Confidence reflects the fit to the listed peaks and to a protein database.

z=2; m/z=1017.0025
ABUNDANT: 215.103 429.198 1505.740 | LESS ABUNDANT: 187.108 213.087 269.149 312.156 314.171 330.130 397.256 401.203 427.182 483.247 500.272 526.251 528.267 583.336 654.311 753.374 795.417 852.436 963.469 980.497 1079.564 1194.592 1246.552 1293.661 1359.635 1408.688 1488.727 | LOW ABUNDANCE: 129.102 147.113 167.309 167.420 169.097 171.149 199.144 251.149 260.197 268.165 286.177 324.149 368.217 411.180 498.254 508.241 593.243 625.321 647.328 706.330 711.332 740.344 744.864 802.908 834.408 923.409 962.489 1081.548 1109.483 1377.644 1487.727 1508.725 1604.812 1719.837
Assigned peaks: y1 +K (147.113) | y2 +L (260.197) | y3 +H (397.256) | y4 +W (583.336) | y6 +PD (795.417) | y7 +G (852.436) | y8 +Q (980.497) | y9 +V (1079.564) | y10 +D (1194.592) | y11 +V (1293.661) | y11++ (647.328) | y12 +D (1408.688) | y13 +P (1505.740) | y13++ (753.374) | y14 +V (1604.812) | y14++ (802.908) | y15 +D (1719.837) | b2 +VD (215.103) | b3 +V (314.171) | b4 +D (429.198) | b5 +V (528.267) | b6 +P (625.321) | b7 +D (740.344) | y1-H2O (129.102) | y8-H2O (962.489) | y8-NH3 (963.469) | y13-H2O (1487.727) | y13-NH3 (1488.727) | y13-NH3++ (744.864) | a2 (187.108) | a3 (286.177) | a4 (401.203) | a5 (500.272) | PD internal (213.087) | HL internal (251.149) | DVP internal (312.156) | DVD internal (330.130) | DVPD internal (427.182) | PDVDV internal (526.251) | PDVDVQ internal (654.311)
Peptide: VDVDVPDVDVQGPDWHLK
Conf.: 0.99
Not ruled out: none
PTMs: none; Chemical formula: C91H137N23O30; Intensity explained: 87%

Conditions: Conditions of this sample: strain: H9c2. The protease used was trypsin. Fragmented using HCD.